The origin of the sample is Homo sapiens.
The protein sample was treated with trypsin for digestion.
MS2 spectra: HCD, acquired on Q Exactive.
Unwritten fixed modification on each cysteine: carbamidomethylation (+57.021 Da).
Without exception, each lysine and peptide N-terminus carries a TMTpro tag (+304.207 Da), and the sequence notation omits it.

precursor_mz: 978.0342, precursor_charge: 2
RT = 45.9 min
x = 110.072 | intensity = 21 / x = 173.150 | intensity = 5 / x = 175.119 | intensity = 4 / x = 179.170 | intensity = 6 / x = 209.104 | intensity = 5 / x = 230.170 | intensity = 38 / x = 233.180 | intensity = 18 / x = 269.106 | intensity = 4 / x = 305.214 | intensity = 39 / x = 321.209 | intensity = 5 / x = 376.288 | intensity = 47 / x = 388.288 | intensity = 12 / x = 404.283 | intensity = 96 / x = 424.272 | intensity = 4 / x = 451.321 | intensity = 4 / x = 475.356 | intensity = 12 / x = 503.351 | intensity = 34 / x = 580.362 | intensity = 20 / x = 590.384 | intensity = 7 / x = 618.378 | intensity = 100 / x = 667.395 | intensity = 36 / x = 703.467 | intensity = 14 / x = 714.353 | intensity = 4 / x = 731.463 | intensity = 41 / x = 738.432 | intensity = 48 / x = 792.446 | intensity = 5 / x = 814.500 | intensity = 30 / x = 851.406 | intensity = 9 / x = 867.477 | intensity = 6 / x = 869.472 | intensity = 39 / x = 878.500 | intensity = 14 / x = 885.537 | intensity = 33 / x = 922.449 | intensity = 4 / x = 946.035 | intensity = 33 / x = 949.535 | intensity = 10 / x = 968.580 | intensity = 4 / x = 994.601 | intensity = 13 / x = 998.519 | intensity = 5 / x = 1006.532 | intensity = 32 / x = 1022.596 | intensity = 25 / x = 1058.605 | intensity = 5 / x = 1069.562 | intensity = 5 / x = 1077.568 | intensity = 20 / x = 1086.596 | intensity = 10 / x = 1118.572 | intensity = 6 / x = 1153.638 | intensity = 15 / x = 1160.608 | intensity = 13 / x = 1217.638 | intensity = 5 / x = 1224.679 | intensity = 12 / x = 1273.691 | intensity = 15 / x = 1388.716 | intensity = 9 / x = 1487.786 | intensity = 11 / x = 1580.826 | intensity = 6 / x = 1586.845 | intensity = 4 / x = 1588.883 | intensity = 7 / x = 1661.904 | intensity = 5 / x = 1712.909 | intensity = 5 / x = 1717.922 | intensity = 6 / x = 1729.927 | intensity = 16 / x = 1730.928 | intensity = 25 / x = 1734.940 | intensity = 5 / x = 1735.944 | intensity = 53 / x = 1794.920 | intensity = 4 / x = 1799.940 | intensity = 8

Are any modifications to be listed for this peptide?
Affirmative: oxidation on M5.

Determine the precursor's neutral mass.
1954.054 Da; that is (m/z − 1.00728) times 2.

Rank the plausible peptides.
VVDLM[+15.9949]AHMASKE [high]

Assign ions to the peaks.
580.362 (y2 +KE) | 667.395 (y3 +S) | 738.432 (y4 +A) | 869.472 (y5 +M) | 1006.532 (y6 +H) | 1077.568 (y7 +A) | 404.283 (b1 +V) | 503.351 (b2 +V) | 618.378 (b3 +D) | 731.463 (b4 +L) | 878.500 (b5 +M[+15.9949]) | 949.535 (b6 +A) | 1086.596 (b7 +H) | 1217.638 (b8 +M) | 1160.608 (y8-CH4SO) | 1273.691 (y9-CH4SO) | 1388.716 (y10-CH4SO) | 1487.786 (y11-CH4SO) | 814.500 (b5-CH4SO) | 885.537 (b6-CH4SO) | 1022.596 (b7-CH4SO) | 1153.638 (b8-CH4SO) | 1224.679 (b9-CH4SO) | 376.288 (a1) | 475.356 (a2) | 590.384 (a3) | 703.467 (a4) | 1058.605 (a7) | 946.035 (p-CH4SO^2+) | 209.104 (internal-AH) | 269.106 (internal-HM) | 110.072 (imm(H)) | 305.214 (tag ion)

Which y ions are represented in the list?
y2, y3, y4, y5, y6 and y7.

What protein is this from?
Glyceraldehyde-3-phosphate dehydrogenase (GAPDH, P04406), residues 324 to 335.